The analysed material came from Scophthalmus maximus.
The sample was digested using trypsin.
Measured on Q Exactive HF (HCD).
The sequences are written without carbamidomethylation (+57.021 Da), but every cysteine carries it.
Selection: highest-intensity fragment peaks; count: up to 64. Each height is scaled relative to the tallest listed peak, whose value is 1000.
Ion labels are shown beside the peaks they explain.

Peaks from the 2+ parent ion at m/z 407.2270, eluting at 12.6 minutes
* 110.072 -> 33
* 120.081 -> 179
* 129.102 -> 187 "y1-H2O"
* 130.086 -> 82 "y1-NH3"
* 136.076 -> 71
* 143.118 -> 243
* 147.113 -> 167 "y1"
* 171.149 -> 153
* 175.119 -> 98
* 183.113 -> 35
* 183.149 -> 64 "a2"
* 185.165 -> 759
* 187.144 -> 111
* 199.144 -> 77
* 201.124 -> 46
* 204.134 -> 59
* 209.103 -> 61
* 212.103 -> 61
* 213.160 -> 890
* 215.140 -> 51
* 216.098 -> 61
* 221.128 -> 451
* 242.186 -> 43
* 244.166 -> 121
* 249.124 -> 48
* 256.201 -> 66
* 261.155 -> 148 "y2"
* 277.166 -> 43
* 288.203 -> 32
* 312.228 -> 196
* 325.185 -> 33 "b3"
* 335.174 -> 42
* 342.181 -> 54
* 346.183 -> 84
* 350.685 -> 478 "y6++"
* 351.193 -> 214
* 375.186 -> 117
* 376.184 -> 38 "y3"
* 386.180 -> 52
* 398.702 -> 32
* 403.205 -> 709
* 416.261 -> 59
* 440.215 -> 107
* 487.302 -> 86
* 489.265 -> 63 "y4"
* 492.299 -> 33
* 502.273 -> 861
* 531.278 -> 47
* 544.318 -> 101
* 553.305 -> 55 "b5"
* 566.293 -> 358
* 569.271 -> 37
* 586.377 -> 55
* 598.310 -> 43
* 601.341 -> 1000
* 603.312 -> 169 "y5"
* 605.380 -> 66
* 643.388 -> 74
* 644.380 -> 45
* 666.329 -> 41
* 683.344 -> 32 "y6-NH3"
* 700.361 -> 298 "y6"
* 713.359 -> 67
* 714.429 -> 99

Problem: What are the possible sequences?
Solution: LPNLDNK
Match confidence: very strong
Probable co-eluting peptide: VLVVGGGGR (2+), giving y1 at 175.119, b2 at 213.160, b3 at 312.228, y4 at 346.183, y5 at 403.205, y6 at 502.273, y7 at 601.341, y8 at 714.429